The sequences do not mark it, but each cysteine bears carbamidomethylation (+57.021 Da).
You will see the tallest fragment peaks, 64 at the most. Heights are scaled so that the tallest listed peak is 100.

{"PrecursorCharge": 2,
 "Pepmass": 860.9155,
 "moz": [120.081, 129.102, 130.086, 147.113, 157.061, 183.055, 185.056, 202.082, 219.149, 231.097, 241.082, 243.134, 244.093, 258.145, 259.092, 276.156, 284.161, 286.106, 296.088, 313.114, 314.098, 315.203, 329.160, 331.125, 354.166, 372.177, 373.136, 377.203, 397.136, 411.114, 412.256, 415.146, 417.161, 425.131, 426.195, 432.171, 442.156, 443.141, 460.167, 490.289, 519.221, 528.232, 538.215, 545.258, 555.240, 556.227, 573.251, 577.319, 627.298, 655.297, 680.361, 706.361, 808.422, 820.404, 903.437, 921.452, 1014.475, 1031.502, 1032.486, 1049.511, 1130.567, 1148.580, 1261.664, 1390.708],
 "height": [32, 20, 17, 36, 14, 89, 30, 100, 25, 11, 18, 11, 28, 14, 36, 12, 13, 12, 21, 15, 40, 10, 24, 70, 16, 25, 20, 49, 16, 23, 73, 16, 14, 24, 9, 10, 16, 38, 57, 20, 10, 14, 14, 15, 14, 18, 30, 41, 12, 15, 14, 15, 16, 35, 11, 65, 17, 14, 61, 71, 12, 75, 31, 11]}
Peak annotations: 147.113 [y1 +K] | 276.156 [y2 +E] | 377.203 [y3 +T] | 490.289 [y4 +L] | 577.319 [y5 +S] | 706.361 [y6 +E] | 820.404 [y7 +N] | 921.452 [y8 +T] | 1049.511 [y9 +Q] | 1148.580 [y10 +V] | 1261.664 [y11 +L] | 1390.708 [y12 +E] | 202.082 [b2 +SN] | 331.125 [b3 +E] | 460.167 [b4 +E] | 573.251 [b5 +L] | 129.102 [y1-H2O] | 130.086 [y1-NH3] | 258.145 [y2-H2O] | 903.437 [y8-H2O] | 1031.502 [y9-H2O] | 1032.486 [y9-NH3] | 1130.567 [y10-H2O] | 185.056 [b2-NH3] | 313.114 [b3-H2O] | 314.098 [b3-NH3] | 442.156 [b4-H2O] | 443.141 [b4-NH3] | 555.240 [b5-H2O] | 556.227 [b5-NH3] | 655.297 [b6-NH3] | 432.171 [a4] | 545.258 [a5] | 231.097 [int(TE)] | 241.082 [int(EE-H2O)] | 243.134 [int(EL)] | 244.093 [int(NE)] | 259.092 [int(EE)] | 354.166 [int(EEL-H2O)] | 372.177 [int(EEL)] | 373.136 [int(NEE)]
Peptide candidates:
1. SNEELVQTNESLTEK (prob. 99%)
PTMs: none | Formula: C70H117N19O31 | Calculated mass: 1719.8163 Da | Matched intensity: 71% | Bonds covered: 13 of 14 | Neutral mass: 1719.816 Da | Order not shown by the fragments: S1-N2

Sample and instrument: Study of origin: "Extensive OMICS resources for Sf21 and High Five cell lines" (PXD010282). Species in the dataset: Spodoptera frugiperda and Trichoplusia ni. The sample: strain: Sf21; material: cells; extract: tryptic peptides, high pH reversed-phase prefractionated; method: MaxQuant Andromeda peak list, HCD FTMS. Proteins were cut into peptides with trypsin. Peaks come from MaxQuant's processed lists, in which most multiply charged fragments are given as 1+.